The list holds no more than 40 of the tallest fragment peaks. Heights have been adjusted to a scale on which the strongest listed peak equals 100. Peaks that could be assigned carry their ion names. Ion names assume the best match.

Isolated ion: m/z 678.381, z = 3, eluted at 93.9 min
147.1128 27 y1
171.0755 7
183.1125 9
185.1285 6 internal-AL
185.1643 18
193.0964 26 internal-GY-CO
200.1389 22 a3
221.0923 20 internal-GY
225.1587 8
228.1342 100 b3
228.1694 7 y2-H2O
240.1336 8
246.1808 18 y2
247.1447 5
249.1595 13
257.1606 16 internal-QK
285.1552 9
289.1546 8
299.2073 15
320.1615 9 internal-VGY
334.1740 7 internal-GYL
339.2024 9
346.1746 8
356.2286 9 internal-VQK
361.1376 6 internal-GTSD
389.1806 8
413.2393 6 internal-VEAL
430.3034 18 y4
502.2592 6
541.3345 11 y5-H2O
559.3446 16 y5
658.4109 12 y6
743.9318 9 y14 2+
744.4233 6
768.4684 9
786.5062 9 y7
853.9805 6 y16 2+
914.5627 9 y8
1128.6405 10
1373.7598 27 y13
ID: GGLVGYLGTSDVQKVEALVK [secure]
Mods: none
Calculated monoisotopic mass: 2032.1205 Da
Share of listed intensity explained: 72%
Bond coverage: 11 of 19
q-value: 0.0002
Protein match: Probable butyrate kinase (buk, A0A0B6AFK1)
Position in protein: 247-266
Observed mass: 2032.121 Da
Order not shown by the fragments: G1-L3, G5-Y6, G8-V12, A17-L18

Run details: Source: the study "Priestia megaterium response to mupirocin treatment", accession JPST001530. Sample organism: Priestia megaterium NBRC 15308 = ATCC 14581. Recorded for this sample: strain: NBRC 15308 (ATCC 14581). Peptides were generated by digestion with trypsin. Source instrument: Q Exactive.